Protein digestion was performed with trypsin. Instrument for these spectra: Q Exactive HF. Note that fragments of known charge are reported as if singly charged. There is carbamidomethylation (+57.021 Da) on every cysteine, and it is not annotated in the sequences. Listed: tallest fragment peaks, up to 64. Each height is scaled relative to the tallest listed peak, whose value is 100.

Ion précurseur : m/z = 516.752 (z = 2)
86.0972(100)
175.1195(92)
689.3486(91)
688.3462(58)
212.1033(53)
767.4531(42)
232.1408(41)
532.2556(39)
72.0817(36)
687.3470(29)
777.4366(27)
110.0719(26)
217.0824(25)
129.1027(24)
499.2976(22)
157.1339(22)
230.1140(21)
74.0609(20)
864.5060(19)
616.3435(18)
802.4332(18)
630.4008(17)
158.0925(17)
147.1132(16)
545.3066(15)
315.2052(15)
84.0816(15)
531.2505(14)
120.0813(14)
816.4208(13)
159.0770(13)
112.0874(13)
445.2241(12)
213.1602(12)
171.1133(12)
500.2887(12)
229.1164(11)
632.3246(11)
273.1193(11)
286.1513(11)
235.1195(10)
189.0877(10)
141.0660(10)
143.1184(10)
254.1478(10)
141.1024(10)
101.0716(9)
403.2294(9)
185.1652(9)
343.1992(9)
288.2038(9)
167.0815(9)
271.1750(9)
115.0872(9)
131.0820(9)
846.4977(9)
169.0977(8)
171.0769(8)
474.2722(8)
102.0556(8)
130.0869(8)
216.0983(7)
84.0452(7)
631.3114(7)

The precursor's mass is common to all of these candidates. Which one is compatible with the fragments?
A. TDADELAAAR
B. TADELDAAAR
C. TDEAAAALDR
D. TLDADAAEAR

Selected: C, TDEAAAALDR. Matching b and y ions: 3 for A, 2 for B, 7 for C and 1 for D.

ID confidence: confident
Peak labels: {"74.0609": "a1", "84.0452": "immonium E-H2O", "86.0972": "immonium L/I", "102.0556": "immonium E", "112.0874": "immonium R-NH3", "158.0925": "y1-NH3", "175.1195": "y1", "189.0877": "a2", "217.0824": "b2", "273.1193": "y2-NH3", "403.2294": "y3", "474.2722": "y4", "545.3066": "y5", "616.3435": "y6", "816.4208": "y8"}